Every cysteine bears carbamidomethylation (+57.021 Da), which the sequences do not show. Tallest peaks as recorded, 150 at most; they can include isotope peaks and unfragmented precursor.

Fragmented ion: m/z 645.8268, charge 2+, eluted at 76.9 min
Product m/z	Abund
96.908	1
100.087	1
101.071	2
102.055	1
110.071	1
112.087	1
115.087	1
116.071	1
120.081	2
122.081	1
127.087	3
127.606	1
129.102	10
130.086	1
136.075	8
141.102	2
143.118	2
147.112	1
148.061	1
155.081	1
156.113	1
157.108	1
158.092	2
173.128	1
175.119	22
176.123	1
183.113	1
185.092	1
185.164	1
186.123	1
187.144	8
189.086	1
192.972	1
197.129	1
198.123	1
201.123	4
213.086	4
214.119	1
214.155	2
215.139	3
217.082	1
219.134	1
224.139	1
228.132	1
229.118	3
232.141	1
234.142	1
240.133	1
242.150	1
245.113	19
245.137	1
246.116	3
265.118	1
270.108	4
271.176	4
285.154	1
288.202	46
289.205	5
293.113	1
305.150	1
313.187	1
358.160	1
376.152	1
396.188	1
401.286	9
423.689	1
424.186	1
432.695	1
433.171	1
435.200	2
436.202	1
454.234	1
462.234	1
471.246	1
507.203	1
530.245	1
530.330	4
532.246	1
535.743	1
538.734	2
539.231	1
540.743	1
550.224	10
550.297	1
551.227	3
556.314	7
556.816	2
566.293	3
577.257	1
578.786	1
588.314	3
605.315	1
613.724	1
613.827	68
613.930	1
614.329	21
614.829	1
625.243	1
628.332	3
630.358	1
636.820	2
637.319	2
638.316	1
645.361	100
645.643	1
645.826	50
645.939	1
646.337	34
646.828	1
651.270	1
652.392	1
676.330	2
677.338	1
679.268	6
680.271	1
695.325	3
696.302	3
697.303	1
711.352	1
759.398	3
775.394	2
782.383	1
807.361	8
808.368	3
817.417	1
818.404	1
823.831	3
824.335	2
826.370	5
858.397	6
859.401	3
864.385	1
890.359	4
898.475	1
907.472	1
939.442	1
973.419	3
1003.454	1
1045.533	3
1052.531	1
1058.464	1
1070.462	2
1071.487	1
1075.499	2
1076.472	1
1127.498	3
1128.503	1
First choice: DLM(ox)REGGDIIR, firm
Elemental formula: C52H91N17O19S
Theoretical neutral mass: 1289.6398 Da
Error: -0.6 ppm
Bonds covered: 8 of 10
Measured neutral mass: 1289.639 Da
Residues the ladder does not order: G6-D8
Peak assignments:
- y1, 175.12
- y2, 288.20
- y3, 401.29
- y6, 630.36
- y7, 759.40
- y10(2+), 588.31
- b2, 229.12
- b3, 376.15
- b8, 890.36
- b9, 1003.45
- y1-H2O, 157.11
- y1-NH3, 158.09
- y2-NH3, 271.18
- y5-NH3, 556.31
- y8-NH3, 898.48
- b8-CH4SO, 826.37
- b10-CH4SO, 1052.53
- a2, 201.12
- precursor-CH4SO(2+), 613.83
- precursor-H2O(2+), 636.82
- precursor(2+), 645.83
- Imm-E, 102.06
- Imm-R-NH3, 112.09
- y1 M+1, 176.12
- y2 M+1, 289.21
- precursor-CH4SO(2+) M+1, 614.33
- precursor-CH4SO(2+) M+2, 614.83
- precursor-H2O(2+) M+1, 637.32

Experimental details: Proteolysis: trypsin. Instrument and fragmentation method: Q Exactive, HCD.